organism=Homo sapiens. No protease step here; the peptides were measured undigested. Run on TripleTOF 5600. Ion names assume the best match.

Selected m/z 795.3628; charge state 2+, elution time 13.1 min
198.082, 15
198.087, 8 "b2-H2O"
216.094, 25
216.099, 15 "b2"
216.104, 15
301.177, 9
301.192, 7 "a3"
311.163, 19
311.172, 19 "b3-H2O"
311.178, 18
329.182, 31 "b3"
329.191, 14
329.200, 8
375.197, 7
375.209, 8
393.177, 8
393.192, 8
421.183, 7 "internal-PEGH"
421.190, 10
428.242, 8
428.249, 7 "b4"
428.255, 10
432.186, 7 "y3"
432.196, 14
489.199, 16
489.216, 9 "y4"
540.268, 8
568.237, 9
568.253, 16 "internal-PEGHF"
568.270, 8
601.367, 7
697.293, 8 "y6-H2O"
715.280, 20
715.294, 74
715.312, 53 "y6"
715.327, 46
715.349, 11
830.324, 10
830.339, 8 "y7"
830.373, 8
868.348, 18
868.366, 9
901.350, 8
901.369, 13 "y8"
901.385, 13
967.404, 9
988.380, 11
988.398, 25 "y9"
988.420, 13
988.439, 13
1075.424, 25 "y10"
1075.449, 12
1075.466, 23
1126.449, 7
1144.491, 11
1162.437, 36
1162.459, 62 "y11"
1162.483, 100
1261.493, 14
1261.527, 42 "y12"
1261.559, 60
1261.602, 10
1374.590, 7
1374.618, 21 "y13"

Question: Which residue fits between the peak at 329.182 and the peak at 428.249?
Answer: Delta = 99.067; match: valine (V) (residue mass 99.068).

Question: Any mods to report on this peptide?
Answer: No, none.

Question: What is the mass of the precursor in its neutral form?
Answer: Result 1588.711 Da; calc: (m/z − 1.00728) × 2.

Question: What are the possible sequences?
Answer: NTLVSSSADPEGHFE, probability 99%